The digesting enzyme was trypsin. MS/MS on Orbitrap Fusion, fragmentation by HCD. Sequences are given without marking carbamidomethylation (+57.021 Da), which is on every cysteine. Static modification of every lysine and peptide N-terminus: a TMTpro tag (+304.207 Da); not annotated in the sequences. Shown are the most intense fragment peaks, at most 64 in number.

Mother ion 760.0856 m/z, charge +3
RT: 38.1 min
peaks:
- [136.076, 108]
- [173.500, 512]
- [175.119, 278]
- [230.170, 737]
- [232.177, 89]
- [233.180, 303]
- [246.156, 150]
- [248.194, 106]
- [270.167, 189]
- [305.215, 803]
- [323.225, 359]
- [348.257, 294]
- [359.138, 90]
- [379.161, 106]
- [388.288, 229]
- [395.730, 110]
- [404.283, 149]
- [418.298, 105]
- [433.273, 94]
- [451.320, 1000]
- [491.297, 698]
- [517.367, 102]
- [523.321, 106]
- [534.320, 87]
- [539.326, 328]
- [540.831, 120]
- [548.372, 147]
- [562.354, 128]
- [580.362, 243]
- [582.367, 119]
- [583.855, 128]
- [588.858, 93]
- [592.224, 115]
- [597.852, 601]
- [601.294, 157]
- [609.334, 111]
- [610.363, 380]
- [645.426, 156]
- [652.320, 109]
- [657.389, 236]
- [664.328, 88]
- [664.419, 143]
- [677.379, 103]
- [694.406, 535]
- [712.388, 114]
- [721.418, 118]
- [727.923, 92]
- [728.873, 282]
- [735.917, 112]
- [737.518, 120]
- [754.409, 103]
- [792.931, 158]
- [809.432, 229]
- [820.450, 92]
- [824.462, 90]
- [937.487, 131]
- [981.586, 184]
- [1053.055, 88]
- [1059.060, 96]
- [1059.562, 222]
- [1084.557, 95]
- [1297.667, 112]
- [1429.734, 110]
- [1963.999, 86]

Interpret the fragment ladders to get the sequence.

In neutral form, the 3+ precursor at m/z 760.0856 has a mass of 2277.235 Da.

y-ion ladder, read starting at the C-terminus, from H2O plus a proton (19.018):
y1 451.320: +432.302 = K(+304.21)
y2 580.362: +129.042 = E
y3 694.406: +114.044 = N
y4 809.432: +115.026 = D
y5 937.487: +128.055 = Q
y6 1084.557: +147.070 = F
y8 1297.667: +213.110 = a gap that may be G + R, or N + V (this step gives no order)
Going from the last y ion to the whole peptide (MH+): 980.58 = an open gap

The b series is read from the N-terminus and starts from a proton (1.007):
b1 737.518: +736.511 = K(+304.21) with the terminal +304.21
b3 981.586: +244.068 = a gap that may be D + E (this step gives no order)

That gives K<gap 244.068><gap 213.110>FQDNEK; these steps do not settle the rest.

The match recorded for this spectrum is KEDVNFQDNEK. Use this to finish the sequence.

ED weighs 244.070, for the gap of 244.068.
VN weighs 213.111, for the gap of 213.110.
Peptide mass: 2277.242 Da (calculated).

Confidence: 0.99
Peak labels: 305.215 intact tag, 451.320 y1, 491.297 b3++, 540.831 b4++, 562.354 y2-H2O, 580.362 y2, 597.852 b5++, 677.379 y3-NH3, 694.406 y3, 737.518 b1, 754.409 prec-NH3+++, 792.931 b8++, 809.432 y4, 937.487 y5, 981.586 b3, 1084.557 y6, 1297.667 y8